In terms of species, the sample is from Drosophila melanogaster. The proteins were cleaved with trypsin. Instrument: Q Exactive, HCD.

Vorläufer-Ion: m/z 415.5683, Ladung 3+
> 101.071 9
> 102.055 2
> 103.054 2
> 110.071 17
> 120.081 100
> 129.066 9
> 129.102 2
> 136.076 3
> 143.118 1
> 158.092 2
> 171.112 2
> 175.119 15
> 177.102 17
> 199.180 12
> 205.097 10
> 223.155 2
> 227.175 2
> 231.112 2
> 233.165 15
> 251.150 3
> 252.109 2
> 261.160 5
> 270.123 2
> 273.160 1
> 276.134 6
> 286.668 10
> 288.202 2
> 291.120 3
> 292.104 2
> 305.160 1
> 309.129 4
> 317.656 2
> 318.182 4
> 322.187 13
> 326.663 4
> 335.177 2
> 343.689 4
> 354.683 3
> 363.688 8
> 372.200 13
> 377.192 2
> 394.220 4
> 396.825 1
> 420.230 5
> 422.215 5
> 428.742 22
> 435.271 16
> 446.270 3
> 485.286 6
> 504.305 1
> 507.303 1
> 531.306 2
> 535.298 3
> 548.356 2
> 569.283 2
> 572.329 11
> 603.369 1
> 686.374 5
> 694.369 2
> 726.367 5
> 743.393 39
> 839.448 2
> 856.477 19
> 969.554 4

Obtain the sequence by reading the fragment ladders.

Converting the precursor at m/z 415.5683 (3+) to neutral mass gives 1243.683 Da.

y series (read from the C-terminus; start 19.018, water plus a proton):
y1 175.119: +156.101 = R
y2 322.187: +147.068 = F
y3 435.271: +113.084 = L/I
y4 572.329: +137.058 = H
y5 686.374: +114.045 = N
y6 743.393: +57.019 = G
y7 856.477: +113.084 = L/I
y8 969.554: +113.077 = L/I
Difference between MH+ and the last y ion: 275.14 = a gap that could be F + Q, or K + M(+15.99)

The b ions, taken from the N-terminus, build up from a proton (1.007):
b(n) 129.066: +128.059 = a gap that could be Q, or A + G
b(n) 276.134: +147.068 = F

These singly charged ions give only part of the sequence: (128.059 Da)FLLGNHLFR. Any L could be I.

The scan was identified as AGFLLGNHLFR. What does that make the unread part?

128.059 = AG (calculated 128.059)
The whole peptide comes to 1243.683 Da, against 1243.683 measured.

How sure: confident
What each peak is:
- imm F, 120.08
- y6, 743.39
- y7++, 428.74
- y7, 856.48
- imm H, 110.07
- int GF-CO, 177.10
- y3, 435.27
- y1, 175.12
- int FL-CO, 233.17
- y6++, 372.20
- y2, 322.19
- int LL-CO, 199.18
- y4, 572.33
- int GF, 205.10
- y4++, 286.67
- a2, 101.07
- b2, 129.07
- y6-NH3++, 363.69
- y8++, 485.29
- b3, 276.13
- int FL, 261.16
- y7-NH3++, 420.23
- y6-NH3, 726.37
- int LGNH, 422.22
- y5, 686.37
- y8, 969.55
- int GFL, 318.18
- int GNH, 309.13
- y5++, 343.69
- int HL, 251.15
- int LL, 227.18
- int LG, 171.11
- y1-NH3, 158.09
- int NH, 252.11
- y5-NH3++, 335.18
- y7-NH3, 839.45
- int HL-CO, 223.16
- int LG-CO, 143.12
- y2-NH3, 305.16